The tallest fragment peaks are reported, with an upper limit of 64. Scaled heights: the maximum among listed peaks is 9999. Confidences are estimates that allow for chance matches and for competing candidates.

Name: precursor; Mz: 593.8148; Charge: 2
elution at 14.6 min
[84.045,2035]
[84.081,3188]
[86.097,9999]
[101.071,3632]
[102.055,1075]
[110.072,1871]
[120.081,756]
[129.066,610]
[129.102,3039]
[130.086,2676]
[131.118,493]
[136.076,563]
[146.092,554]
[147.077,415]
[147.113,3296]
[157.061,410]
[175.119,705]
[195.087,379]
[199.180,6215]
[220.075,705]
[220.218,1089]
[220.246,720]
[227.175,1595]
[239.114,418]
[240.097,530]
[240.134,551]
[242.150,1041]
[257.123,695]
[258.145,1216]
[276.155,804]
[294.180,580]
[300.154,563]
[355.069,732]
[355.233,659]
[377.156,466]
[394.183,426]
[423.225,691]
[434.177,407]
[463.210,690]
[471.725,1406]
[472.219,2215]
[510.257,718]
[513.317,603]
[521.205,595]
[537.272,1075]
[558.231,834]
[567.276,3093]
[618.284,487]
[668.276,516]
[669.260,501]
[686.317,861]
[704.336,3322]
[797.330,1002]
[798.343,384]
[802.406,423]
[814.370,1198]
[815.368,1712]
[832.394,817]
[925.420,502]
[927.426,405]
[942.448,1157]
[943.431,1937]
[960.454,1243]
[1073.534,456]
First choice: LLQQHGSFEK
Estimated confidence: firm
Other candidates: -
Chemical formula: C53H83N15O16 | Calculated monoisotopic mass: 1185.6142 Da | Precursor error: +0.7 ppm | Share of listed intensity explained: 77% | Bonds covered: 9 of 9 | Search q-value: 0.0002 | Species: Plasmodium falciparum
Interpreted peaks: 84.05 = E-H2O immonium, 84.08 = K-NH3 immonium, 86.10 = L/I immonium, 101.07 = Q immonium, 102.06 = E immonium, 110.07 = H immonium, 120.08 = F immonium, 129.10 = y1-H2O, 130.09 = y1-NH3, 147.11 = y1, 195.09 = HG internal, 199.18 = a2, 227.18 = b2, 242.15 = LQ internal, 257.12 = QQ internal, 258.15 = y2-H2O, 276.16 = y2, 355.23 = b3, 394.18 = QQH internal, 423.23 = y3, 471.73 = y8-H2O²⁺, 472.22 = y8-NH3²⁺, 510.26 = y4, 537.27 = y9²⁺, 567.28 = y5, 704.34 = y6, 815.37 = y7-NH3, 832.39 = y7, 942.45 = y8-H2O, 943.43 = y8-NH3, 960.45 = y8, 1073.53 = y9

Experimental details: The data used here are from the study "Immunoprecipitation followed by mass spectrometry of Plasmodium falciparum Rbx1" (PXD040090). Sample organism: Plasmodium falciparum 3D7. Recorded for this sample: genotype: episomal PfRbx1-myc expression; treatment: Myc-Trap immunoprecipitation; extract: anti-Myc immunoprecipitate eluate. The digestion used trypsin. The fragmentation method was HCD, and the measurements were made on Q Exactive HF.